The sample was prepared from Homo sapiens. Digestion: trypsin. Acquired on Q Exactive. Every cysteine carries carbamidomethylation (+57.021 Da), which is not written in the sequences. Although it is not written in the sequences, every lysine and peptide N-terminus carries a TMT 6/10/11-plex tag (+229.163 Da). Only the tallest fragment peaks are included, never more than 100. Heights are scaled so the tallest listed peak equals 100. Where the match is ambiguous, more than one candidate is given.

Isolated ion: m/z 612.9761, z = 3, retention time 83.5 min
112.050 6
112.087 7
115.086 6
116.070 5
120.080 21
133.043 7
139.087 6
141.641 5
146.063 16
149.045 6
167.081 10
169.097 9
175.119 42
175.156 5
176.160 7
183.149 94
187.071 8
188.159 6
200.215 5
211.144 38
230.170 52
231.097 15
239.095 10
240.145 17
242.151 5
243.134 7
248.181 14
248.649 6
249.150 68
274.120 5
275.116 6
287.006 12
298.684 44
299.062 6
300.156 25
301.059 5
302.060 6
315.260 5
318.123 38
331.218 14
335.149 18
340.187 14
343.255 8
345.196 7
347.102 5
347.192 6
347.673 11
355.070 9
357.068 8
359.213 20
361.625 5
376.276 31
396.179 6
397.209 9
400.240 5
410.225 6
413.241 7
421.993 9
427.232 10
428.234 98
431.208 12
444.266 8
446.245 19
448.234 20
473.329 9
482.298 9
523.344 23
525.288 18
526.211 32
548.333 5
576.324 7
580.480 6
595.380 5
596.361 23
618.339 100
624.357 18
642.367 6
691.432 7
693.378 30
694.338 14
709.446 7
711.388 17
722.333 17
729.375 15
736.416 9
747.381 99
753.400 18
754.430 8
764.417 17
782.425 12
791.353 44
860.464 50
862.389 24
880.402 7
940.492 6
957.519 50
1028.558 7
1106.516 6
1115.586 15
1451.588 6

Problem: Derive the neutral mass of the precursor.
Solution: It comes to 1835.906 Da, via (m/z − 1.00728) × 3.

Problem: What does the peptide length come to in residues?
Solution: Residues: 14.

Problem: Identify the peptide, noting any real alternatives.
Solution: ES(+79.97)PVSAPLEGLICR
Confidence: 99%

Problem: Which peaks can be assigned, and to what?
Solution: 112.09 [imm R-NH3]; 133.04 [imm C(cam)]; 169.10 [internal AP]; 175.12 [y1+]; 183.15 [internal PL-CO]; 187.07 [internal EG]; 211.14 [internal PL]; 230.17 [tag ion]; 243.13 [internal LE]; 274.12 [internal IC]; 300.16 [internal LEG]; 318.12 [y2-NH3+]; 331.22 [a1+]; 335.15 [y2+]; 340.19 [internal PLE]; 359.21 [b1+]; 397.21 [internal PLEG]; 413.24 [internal LEGL]; 428.23 [b2-H3PO4+]; 431.21 [y3-NH3+]; 448.23 [y3+]; 525.29 [b3-H3PO4+]; 526.21 [b2+]; 618.34 [y5+]; 624.36 [b4-H3PO4+]; 694.34 [a4+]; 711.39 [b5-H3PO4+]; 722.33 [b4+]; 729.38 [y6-H2O+]; 747.38 [y6+]; 782.43 [b6-H3PO4+]; 791.35 [b5-H2O+]; 860.46 [y7+]; 862.39 [b6-H2O+]; 880.40 [b6+]; 940.49 [y8-NH3+]; 957.52 [y8+]; 1028.56 [y9+]; 1115.59 [y10+]